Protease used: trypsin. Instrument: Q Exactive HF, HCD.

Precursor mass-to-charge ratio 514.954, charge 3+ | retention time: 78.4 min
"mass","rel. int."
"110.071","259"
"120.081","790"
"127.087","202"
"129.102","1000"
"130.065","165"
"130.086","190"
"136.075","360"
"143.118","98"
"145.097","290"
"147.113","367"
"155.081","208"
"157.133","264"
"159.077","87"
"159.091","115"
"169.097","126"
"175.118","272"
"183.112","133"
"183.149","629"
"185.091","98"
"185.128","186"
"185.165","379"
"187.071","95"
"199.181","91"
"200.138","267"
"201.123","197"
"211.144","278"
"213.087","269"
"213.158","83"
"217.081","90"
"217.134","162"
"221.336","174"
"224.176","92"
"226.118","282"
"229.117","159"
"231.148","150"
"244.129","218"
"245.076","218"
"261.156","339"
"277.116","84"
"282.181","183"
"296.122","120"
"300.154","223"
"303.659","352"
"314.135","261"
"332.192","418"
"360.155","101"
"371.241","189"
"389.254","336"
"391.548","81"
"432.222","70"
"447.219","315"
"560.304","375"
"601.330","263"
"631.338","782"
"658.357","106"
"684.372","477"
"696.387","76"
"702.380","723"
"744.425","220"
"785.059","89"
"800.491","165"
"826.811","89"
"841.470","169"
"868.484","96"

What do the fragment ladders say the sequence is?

Charge 3+ and m/z 514.954 put the neutral mass of the precursor at 1541.840 Da.

y ions read from the C-terminal end; the starting point is water plus a proton (19.018):
y1 147.113: +128.095 = K
y2 261.156: +114.043 = N
y3 332.192: +71.036 = A
y4 447.219: +115.027 = D
y5 560.304: +113.085 = L/I
y6 631.338: +71.034 = A
y7 744.425: +113.087 = L/I
y8 841.470: +97.045 = P
Subtract the last y ion from the whole peptide (MH+): 701.38 = a gap, left open

Reading from the N-terminal end, the b series starts at a proton (1.007):
b? 389.254: +388.247 = a gap, left open
b? 601.330: +212.076 = a gap (could be D + P, in either order)
b? 702.380: +101.050 = T

What the steps support is [388.247 Da][212.076 Da]TPLALDANK; they leave the rest open. Leu and Ile weigh the same, so both are written L.

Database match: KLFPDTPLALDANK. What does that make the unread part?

388.247: KLF, 388.247 by calculation
212.076: PD, 212.080 by calculation
Whole peptide: calculated 1541.845 Da, measured 1541.840.

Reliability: firm, 99%
Fragment ions:
- y1 +K, 147.113
- y2 +N, 261.156
- y3 +A, 332.192
- y4 +D, 447.219
- y5 +L, 560.304
- y6 +A, 631.338
- y7 +L, 744.425
- y8 +P, 841.470
- b3 +KLF, 389.254
- b5 +PD, 601.330
- b6 +T, 702.380
- y1-H2O, 129.102
- y1-NH3, 130.086
- y2-NH3, 244.129
- b2-H2O, 224.176
- b3-H2O, 371.241
- b6-H2O, 684.372
- int PLA, 282.181
- int PDT-H2O, 296.122
- int ALD, 300.154
- int PDT, 314.135
- int FPD, 360.155
- immonium F, 120.081